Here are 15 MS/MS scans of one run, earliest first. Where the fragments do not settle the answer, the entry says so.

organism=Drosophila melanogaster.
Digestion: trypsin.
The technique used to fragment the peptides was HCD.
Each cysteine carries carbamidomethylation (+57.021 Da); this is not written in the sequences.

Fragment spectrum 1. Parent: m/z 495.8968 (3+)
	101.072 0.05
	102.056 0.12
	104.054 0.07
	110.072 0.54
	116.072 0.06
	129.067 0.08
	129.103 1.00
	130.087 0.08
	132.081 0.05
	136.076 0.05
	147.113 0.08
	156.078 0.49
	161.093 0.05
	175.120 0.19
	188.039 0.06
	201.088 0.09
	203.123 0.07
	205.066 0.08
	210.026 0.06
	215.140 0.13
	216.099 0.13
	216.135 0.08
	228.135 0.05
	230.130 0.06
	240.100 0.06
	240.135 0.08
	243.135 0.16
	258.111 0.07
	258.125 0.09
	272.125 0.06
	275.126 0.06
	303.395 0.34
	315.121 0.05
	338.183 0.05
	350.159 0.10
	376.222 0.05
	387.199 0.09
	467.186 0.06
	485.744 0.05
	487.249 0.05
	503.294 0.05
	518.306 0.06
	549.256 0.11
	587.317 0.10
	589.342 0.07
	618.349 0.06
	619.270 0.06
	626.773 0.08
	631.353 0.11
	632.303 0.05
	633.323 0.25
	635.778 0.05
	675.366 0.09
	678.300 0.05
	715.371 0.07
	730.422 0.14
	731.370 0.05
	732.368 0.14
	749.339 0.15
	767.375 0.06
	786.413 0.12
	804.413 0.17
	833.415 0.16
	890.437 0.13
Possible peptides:
1. SKEQLEAEAQGHH, carrying a sodium ion in place of a proton (+21.982 Da) at an undetermined site	probable, 90%
Peak identities: 156.078 y1, 350.159 y3, 549.256 y5, 635.778 y11^2, 216.135 b2, 715.371 b6, 275.126 y2-H2O, 626.773 y11-H2O^2, 101.072 Q immonium, 102.056 E immonium, 110.072 H immonium

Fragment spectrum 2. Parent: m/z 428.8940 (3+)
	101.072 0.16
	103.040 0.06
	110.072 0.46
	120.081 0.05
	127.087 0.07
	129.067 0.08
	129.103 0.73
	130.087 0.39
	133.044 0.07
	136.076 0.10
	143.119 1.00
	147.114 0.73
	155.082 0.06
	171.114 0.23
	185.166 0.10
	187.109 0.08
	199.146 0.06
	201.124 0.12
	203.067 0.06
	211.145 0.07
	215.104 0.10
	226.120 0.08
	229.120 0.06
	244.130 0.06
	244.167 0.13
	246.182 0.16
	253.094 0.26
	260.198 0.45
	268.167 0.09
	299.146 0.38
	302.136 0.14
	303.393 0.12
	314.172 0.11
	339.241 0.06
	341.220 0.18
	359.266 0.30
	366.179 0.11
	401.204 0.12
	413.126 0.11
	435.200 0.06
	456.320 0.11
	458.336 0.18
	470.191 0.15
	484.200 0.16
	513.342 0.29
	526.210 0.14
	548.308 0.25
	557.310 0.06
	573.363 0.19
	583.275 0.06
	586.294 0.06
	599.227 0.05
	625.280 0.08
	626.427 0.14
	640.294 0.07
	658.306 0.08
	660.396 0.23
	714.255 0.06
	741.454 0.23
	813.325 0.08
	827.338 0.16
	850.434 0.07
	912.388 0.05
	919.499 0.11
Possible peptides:
1. LDHCVSDVVIK	likely, 75%
2. none of these	unlikely, 25%
Peak identities: 147.114 y1, 260.198 y2, 359.266 y3, 458.336 y4, 573.363 y5, 660.396 y6, 919.499 y8, 586.294 y10^2, 229.120 b2, 366.179 b3, 526.210 b4, 625.280 b5, 827.338 b7, 129.103 y1-H2O, 130.087 y1-NH3, 741.454 y7-H2O, 201.124 a2, 302.136 int(VSD), 314.172 int(DVV), 401.204 int(VSDV), 413.126 int(DHC), 484.200 int(HCVS), 110.072 H immonium, 133.044 C(cam) immonium

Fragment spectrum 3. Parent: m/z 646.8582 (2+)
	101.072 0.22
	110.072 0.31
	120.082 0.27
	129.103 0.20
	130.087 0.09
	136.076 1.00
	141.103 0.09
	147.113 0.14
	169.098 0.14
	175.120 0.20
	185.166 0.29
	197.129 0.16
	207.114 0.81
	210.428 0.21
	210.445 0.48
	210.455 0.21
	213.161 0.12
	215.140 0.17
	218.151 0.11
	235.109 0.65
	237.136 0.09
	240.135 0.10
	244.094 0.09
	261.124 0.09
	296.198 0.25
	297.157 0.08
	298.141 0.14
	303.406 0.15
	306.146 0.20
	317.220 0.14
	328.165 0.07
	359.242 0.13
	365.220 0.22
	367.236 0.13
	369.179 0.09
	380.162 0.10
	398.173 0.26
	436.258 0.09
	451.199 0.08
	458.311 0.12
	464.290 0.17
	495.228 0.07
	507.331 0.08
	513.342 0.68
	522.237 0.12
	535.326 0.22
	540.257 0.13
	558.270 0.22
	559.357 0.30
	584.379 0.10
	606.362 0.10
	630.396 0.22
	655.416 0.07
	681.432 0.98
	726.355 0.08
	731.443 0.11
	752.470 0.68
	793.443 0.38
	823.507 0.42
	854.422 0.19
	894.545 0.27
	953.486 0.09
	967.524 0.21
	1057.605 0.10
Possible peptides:
1. SFYAAAPAPVVAK as its M+1 isotope	confident, 99%
Mods: none
Formula: C62H94N14O16
Theoretical neutral mass: 1290.6972 Da
Bonds covered: 10 of 12
Peak identities: 147.113 y1, 218.151 y2, 317.220 y3, 513.342 y5, 584.379 y6, 681.432 y7, 752.470 y8, 823.507 y9, 894.545 y10, 1057.605 y11, 235.109 b2, 398.173 b3, 129.103 y1-H2O, 130.087 y1-NH3, 380.162 b3-H2O, 451.199 b4-H2O, 522.237 b5-H2O, 207.114 a2, 141.103 int(AP-CO), 169.098 int(AP), 197.129 int(PV), 240.135 int(AAP), 296.198 int(PVV), 306.146 int(YAA), 365.220 int(PAPV), 367.236 int(APVV), 464.290 int(PAPVV), 535.326 int(PAPVVA), 120.082 F immonium, 136.076 Y immonium

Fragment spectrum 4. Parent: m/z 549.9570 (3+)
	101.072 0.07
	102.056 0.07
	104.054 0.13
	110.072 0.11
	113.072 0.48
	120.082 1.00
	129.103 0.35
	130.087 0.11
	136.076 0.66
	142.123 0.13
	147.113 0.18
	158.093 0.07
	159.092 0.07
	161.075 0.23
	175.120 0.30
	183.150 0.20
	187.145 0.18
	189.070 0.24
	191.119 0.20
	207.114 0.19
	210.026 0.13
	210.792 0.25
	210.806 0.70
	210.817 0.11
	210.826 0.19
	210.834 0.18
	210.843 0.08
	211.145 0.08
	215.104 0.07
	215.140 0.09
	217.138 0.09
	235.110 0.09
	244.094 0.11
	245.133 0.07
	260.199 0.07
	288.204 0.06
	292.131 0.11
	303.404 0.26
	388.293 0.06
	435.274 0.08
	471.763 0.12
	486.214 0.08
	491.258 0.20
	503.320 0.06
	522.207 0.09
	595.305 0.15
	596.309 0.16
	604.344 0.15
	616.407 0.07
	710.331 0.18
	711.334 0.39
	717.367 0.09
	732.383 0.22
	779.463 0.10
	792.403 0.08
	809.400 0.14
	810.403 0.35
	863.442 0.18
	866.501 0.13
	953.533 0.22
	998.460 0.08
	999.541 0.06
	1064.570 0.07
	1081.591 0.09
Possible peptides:
1. ITGMYQSSYLDKLK as its M+1 isotope	confident, 99%
Mods: none
Formula: C74H119N17O23S
Theoretical neutral mass: 1645.8385 Da
Bonds covered: 10 of 13
Peak identities: 147.113 y1, 260.199 y2, 388.293 y3, 503.320 y4, 616.407 y5, 779.463 y6, 866.501 y7, 953.533 y8, 1081.591 y9, 215.140 b2, 129.103 y1-H2O, 130.087 y1-NH3, 1064.570 y9-NH3, 187.145 a2, 101.072 Q immonium, 104.054 M immonium, 136.076 Y immonium

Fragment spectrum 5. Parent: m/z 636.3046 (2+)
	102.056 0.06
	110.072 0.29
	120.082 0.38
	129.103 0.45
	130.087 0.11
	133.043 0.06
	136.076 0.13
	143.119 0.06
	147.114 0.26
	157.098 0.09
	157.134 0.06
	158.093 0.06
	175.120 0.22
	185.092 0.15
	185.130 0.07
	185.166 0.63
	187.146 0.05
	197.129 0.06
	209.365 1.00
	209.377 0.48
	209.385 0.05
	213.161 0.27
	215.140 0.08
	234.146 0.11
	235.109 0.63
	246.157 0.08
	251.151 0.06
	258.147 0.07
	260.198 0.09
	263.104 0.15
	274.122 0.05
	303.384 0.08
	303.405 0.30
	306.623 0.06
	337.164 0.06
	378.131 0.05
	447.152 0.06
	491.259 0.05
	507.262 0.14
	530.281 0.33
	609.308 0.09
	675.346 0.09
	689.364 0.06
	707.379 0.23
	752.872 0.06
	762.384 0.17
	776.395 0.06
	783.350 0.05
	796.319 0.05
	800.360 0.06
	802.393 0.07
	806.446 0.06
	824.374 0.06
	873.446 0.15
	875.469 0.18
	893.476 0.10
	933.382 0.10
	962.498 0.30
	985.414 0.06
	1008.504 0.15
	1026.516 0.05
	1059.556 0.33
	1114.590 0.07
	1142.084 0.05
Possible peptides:
1. DFDSVSICLSK as its M+1 isotope	confident, 99%
Mods: only the fixed ones
Formula: C54H87N13O20S
Theoretical neutral mass: 1269.5911 Da
Bonds covered: 7 of 10
Peak identities: 147.114 y1, 234.146 y2, 507.262 y4, 707.379 y6, 806.446 y7, 893.476 y8, 1008.504 y9, 263.104 b2, 378.131 b3, 129.103 y1-H2O, 130.087 y1-NH3, 689.364 y6-H2O, 875.469 y8-H2O, 447.152 b4-H2O, 235.109 a2, 120.082 F immonium, 133.043 C(cam) immonium

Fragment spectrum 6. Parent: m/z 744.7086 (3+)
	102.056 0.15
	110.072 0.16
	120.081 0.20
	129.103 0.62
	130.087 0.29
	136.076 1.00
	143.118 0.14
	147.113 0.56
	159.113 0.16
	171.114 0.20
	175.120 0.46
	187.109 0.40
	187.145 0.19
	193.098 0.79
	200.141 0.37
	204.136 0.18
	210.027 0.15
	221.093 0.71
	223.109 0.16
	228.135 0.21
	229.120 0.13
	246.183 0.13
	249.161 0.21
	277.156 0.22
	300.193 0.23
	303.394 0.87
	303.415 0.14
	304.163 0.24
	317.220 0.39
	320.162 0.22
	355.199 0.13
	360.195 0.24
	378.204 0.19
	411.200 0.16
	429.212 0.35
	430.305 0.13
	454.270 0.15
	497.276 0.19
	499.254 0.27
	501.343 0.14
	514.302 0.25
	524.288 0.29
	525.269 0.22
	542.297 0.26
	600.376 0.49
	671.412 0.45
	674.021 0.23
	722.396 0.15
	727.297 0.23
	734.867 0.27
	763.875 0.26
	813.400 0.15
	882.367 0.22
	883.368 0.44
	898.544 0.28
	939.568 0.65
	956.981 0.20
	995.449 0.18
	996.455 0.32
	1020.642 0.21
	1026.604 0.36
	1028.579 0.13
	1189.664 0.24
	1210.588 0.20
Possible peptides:
1. GYVSTVVGCPYEGAVAPSAVVK and a sodium ion in place of a proton (+21.982 Da), position not fixed by the fragments	possible, 40%
2. none of these	possible, 60%
Peak identities: 147.113 y1, 246.183 y2, 600.376 y6, 671.412 y7, 898.544 y10, 763.875 y15^2, 813.400 y16^2, 956.981 y19^2, 221.093 b2, 320.162 b3, 129.103 y1-H2O, 130.087 y1-NH3, 193.098 a2, 228.135 int(GAV), 300.193 int(TVV), 355.199 int(VAPS), 454.270 int(PSAVV), 136.076 Y immonium

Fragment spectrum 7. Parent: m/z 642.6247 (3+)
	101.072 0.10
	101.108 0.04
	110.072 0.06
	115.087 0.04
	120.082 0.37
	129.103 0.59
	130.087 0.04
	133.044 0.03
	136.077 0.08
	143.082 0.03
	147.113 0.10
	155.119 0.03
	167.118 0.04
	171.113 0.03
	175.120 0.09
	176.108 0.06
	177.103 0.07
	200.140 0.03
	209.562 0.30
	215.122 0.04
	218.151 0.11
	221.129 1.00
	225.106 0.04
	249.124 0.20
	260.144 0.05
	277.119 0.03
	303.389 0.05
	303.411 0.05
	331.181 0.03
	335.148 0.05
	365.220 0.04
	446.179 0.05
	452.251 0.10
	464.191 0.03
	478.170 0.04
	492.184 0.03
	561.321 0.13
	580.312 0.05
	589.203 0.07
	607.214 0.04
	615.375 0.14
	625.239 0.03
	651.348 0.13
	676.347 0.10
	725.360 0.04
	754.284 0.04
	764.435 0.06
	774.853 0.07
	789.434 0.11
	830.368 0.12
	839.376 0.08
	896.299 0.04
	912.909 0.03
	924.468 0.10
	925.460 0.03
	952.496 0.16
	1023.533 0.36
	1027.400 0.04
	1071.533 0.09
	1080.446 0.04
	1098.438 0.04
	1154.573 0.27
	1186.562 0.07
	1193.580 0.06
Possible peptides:
1. TFEAD[Dehydrated]GHDFCLAQSFAK	likely, 80%
2. none of these	unlikely, 20%
Peak identities: 147.113 y1, 218.151 y2, 365.220 y3, 452.251 y4, 580.312 y5, 651.348 y6, 764.435 y7, 924.468 y8, 1071.533 y9, 1186.562 y10, 774.853 y14^2, 839.376 y15^2, 912.909 y16^2, 249.124 b2, 129.103 y1-H2O, 130.087 y1-NH3, 200.140 y2-H2O, 830.368 y15-H2O^2, 221.129 a2, 277.119 int(FE), 101.072 Q immonium, 101.108 K immonium, 110.072 H immonium, 120.082 F immonium, 133.044 C(cam) immonium

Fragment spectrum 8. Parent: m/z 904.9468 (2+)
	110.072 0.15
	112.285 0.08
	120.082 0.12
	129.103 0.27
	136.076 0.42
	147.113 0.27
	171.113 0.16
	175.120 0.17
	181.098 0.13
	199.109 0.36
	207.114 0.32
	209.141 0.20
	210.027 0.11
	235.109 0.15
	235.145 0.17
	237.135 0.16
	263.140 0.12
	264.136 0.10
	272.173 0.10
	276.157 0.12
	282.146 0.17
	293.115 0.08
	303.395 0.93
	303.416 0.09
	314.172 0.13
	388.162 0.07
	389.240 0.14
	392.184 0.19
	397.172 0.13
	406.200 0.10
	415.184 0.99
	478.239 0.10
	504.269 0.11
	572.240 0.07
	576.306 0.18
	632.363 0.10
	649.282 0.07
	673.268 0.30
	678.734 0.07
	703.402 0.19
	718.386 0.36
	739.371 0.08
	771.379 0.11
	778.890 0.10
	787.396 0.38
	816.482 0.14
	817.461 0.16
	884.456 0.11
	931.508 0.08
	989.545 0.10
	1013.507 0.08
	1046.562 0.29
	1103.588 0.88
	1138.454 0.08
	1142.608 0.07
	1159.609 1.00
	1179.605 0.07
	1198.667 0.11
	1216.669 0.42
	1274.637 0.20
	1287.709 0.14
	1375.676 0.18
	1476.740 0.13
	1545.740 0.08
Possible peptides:
1. YAPTTDPMDIAKDIEK as its M+1 isotope	confident, 99%
Mods: none
Formula: C79H126N18O28S
Theoretical neutral mass: 1806.8710 Da
Bonds covered: 13 of 15
Peak identities: 147.113 y1, 276.157 y2, 389.240 y3, 504.269 y4, 632.363 y5, 703.402 y6, 816.482 y7, 931.508 y8, 1159.609 y10, 1274.637 y11, 1375.676 y12, 1476.740 y13, 787.396 y14^2, 235.109 b2, 649.282 b6, 129.103 y1-H2O, 778.890 y14-NH3^2, 207.114 a2, 415.184 int(PTTD), 136.076 Y immonium

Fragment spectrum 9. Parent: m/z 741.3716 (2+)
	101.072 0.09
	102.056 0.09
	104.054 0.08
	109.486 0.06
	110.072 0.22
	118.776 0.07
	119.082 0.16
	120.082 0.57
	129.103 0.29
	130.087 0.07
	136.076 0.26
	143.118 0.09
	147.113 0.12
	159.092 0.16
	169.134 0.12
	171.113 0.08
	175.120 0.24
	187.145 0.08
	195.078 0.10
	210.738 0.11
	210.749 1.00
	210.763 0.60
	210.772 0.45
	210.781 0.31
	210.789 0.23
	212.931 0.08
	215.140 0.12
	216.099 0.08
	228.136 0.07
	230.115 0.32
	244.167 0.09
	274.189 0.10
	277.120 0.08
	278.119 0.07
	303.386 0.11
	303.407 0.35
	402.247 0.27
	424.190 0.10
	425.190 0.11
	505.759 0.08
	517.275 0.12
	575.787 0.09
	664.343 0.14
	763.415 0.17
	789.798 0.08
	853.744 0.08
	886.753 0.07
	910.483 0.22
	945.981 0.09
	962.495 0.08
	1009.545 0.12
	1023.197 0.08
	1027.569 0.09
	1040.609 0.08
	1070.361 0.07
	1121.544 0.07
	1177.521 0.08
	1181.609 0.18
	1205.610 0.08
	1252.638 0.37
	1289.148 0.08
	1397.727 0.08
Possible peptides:
1. TQAGDVFVFN[Deamidated]NLR	probable, 90%
Mods: deamidation on N10
Formula: C66H100N18O21
Theoretical neutral mass: 1480.7310 Da
Mass error: -1.6 ppm
Bonds covered: 9 of 12
Peak identities: 175.120 y1, 402.247 y3, 517.275 y4, 664.343 y5, 763.415 y6, 910.483 y7, 1009.545 y8, 1181.609 y10, 1252.638 y11, 230.115 b2, 1177.521 b11-NH3, 101.072 Q immonium, 120.082 F immonium

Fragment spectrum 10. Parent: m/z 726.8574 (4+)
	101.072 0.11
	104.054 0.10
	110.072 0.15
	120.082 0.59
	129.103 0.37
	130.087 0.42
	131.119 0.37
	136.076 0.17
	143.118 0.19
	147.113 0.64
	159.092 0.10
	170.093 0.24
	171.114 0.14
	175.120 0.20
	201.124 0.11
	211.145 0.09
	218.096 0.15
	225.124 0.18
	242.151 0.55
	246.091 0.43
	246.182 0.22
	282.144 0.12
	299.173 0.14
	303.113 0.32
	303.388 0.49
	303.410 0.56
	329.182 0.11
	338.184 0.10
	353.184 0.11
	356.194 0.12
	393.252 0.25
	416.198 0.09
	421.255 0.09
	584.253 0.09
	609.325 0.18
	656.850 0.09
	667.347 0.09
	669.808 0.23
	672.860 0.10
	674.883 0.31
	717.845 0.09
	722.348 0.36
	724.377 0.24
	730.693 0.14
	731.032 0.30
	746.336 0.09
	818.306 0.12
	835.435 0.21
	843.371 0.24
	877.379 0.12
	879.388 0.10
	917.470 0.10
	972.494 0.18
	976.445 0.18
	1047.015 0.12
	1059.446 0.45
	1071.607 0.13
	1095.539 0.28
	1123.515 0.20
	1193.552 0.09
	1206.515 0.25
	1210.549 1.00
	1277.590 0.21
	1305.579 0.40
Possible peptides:
1. NMGLQ[Deamidated]GIPPSAFYSEPNKHLGEDFVR	possible, 55%
2. NMGLQGIPPSAFYSEPNKHLGEDFVR as its M+1 isotope	unlikely, 30%
3. NMGLQGIPPSAFYSEPN[Deamidated]KHLGEDFVR	unlikely, 5%
The 1 Da shift has two readings: isotope or deamidation.
Peak identities (first sequence): 175.120 y1, 421.255 y3, 722.348 y6, 835.435 y7, 972.494 y8, 1047.015 y18^2, 1095.539 y19^2, 730.693 y19^3, 246.091 b2, 303.113 b3, 416.198 b4, 584.253 b6-H2O, 218.096 a2, 282.144 int(PPS), 353.184 int(PPSA), 104.054 M immonium, 110.072 H immonium, 120.082 F immonium, 136.076 Y immonium, 731.032 y19^3 iso1

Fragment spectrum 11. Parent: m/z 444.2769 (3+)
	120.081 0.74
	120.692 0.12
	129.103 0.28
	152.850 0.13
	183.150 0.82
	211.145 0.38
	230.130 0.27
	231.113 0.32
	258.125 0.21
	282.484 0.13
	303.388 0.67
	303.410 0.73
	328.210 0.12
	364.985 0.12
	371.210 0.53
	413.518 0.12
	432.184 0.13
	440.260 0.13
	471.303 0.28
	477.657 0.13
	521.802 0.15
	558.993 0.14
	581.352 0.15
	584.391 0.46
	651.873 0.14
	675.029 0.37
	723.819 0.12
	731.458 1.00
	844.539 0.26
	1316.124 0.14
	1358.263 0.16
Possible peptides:
1. QFLPIFLRAPK as its M+1 isotope	probable, 90%
Mods: none
Formula: C66H104N16O13
Theoretical neutral mass: 1328.7969 Da
Bonds covered: 4 of 10
Peak identities: 471.303 y4, 584.391 y5, 731.458 y6, 844.539 y7, 129.103 y1-H2O, 258.125 b2-H2O, 371.210 b3-H2O, 581.352 b5-H2O, 120.081 F immonium

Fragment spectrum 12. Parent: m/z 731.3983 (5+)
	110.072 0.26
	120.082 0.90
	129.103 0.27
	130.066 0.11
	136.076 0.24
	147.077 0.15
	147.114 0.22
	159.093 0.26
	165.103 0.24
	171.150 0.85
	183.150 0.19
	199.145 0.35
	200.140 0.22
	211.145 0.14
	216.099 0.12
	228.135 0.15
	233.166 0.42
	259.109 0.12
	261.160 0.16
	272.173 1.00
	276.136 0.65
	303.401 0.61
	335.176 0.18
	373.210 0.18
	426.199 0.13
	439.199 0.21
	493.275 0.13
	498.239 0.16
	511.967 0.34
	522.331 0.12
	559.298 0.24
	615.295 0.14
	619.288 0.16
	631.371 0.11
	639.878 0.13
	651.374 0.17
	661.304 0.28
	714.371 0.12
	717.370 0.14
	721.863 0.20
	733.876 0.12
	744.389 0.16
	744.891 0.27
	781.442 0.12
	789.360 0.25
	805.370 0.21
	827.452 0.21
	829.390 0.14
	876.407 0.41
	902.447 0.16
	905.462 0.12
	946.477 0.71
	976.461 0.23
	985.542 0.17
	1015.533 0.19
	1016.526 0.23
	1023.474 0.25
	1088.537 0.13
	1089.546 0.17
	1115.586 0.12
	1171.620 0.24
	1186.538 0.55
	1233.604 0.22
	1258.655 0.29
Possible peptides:
1. VVPPILTETGKVKNPWPNVDAHSGVLLQYYGMK as its M+2 isotope	likely, 80%
2. VVPPILTETGKVKN[Deamidated]PWPNVDAHSGVLLQYYGMK as its M+1 isotope	unlikely, 5%
The 1 Da shift has two readings: isotope or deamidation.
Peak identities (first sequence): 147.114 y1, 335.176 y3, 498.239 y4, 661.304 y5, 789.360 y6, 902.447 y7, 1015.533 y8, 1171.620 y10, 1258.655 y11, 733.876 y13^2, 946.477 y17^2, 199.145 b2, 827.452 b23^3, 129.103 y1-H2O, 171.150 a2, 426.199 int(PNVD), 522.331 int(PPILT), 651.374 int(PPILTE), 110.072 H immonium, 136.076 Y immonium, 159.093 W immonium

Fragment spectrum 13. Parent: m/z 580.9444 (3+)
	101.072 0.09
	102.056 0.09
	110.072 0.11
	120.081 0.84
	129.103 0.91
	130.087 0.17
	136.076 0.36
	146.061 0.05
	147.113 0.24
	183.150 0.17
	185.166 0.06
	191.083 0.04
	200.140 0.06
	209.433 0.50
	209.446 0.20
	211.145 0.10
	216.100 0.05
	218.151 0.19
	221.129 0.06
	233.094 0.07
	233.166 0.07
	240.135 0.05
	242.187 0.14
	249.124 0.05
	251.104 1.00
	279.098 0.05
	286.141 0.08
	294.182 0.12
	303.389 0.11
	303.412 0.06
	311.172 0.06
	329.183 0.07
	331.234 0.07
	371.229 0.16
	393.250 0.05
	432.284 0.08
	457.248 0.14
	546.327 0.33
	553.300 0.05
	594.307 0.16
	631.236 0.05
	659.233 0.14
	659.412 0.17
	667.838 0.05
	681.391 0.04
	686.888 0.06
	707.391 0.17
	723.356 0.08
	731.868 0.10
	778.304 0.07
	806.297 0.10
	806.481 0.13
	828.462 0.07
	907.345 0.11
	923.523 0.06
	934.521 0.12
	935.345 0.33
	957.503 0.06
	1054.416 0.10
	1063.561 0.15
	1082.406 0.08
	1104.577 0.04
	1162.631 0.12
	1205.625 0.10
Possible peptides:
1. DYQETFEFINTLAK with a sodium ion in place of a proton (+21.982 Da) (unlocalised)	probable, 90%
Peak identities: 147.113 y1, 218.151 y2, 331.234 y3, 432.284 y4, 546.327 y5, 659.412 y6, 806.481 y7, 957.503 y8, 1104.577 y9, 1205.625 y10, 667.838 y11^2, 731.868 y12^2, 279.098 b2, 935.345 b7, 1082.406 b8, 129.103 y1-H2O, 130.087 y1-NH3, 200.140 y2-H2O, 594.307 y10-H2O^2, 723.356 y12-NH3^2, 251.104 a2, 907.345 a7, 1054.416 a8, 216.100 int(NT), 221.129 int(TF-CO), 249.124 int(TF), 311.172 int(INT-H2O), 329.183 int(INT), 101.072 Q immonium, 102.056 E immonium, 120.081 F immonium, 136.076 Y immonium

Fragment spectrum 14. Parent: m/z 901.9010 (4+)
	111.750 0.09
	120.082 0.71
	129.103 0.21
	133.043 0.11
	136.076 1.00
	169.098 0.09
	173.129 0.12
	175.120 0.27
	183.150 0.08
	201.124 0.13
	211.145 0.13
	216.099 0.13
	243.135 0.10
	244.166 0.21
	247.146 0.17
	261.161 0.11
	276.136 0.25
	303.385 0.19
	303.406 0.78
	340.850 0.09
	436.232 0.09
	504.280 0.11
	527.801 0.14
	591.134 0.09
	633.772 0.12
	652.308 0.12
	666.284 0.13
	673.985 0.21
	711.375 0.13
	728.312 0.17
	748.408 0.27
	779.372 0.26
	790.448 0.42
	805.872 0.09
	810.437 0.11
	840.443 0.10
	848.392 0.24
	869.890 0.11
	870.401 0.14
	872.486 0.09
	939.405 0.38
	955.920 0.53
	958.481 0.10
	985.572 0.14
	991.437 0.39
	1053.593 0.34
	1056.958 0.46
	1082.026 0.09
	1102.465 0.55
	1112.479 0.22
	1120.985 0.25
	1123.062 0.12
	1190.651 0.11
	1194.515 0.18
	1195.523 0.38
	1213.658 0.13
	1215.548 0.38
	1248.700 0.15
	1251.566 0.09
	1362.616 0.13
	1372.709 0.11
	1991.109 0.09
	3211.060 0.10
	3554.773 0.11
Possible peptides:
1. GVAHADDICYLFQMAGDETEMNRDDLMVTER as its M+2 isotope	confident, 99%
Mods: only the fixed ones
Formula: C149H232N42O54S4
Theoretical neutral mass: 3601.5582 Da
Bonds covered: 16 of 30
Peak identities: 175.120 y1, 504.280 y4, 748.408 y6, 869.890 y14^2, 955.920 y16^2, 991.437 y17^2, 1056.958 y18^2, 1120.985 y19^2, 1194.515 y20^2, 436.232 b5, 276.136 b6^2, 666.284 b7, 779.372 b8, 939.405 b9, 1102.465 b10, 1215.548 b11, 1362.616 b12, 1112.479 b20^2, 129.103 a2, 173.129 int(VT-CO), 201.124 int(VT), 261.161 int(LF), 120.082 F immonium, 133.043 C(cam) immonium, 136.076 Y immonium

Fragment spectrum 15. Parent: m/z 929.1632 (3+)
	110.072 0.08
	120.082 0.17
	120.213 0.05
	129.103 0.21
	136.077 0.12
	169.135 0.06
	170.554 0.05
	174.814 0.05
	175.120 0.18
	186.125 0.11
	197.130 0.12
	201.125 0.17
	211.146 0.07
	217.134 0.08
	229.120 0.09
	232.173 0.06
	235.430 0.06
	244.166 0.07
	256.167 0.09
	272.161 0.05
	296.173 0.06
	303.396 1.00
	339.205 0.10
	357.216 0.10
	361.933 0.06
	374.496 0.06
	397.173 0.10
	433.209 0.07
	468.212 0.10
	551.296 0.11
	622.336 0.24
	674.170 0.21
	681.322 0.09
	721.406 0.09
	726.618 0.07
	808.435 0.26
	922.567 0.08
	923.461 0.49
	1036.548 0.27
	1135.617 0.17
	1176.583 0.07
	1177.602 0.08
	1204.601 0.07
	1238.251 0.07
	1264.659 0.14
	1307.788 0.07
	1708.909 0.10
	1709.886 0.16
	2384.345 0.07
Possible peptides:
1. VGVTSFDIAGKPFTVEVIDSVANYVR as its M+2 isotope	probable, 90%
Mods: none
Formula: C127H199N31O39
Theoretical neutral mass: 2782.4541 Da
Bonds covered: 12 of 25
Peak identities: 175.120 y1, 551.296 y4, 622.336 y5, 721.406 y6, 808.435 y7, 923.461 y8, 1036.548 y9, 1135.617 y10, 1264.659 y11, 1708.909 y15, 256.167 b3, 357.216 b4, 339.205 b4-H2O, 129.103 a2, 186.125 int(GK), 201.125 int(VT), 229.120 int(DI), 120.082 F immonium, 136.077 Y immonium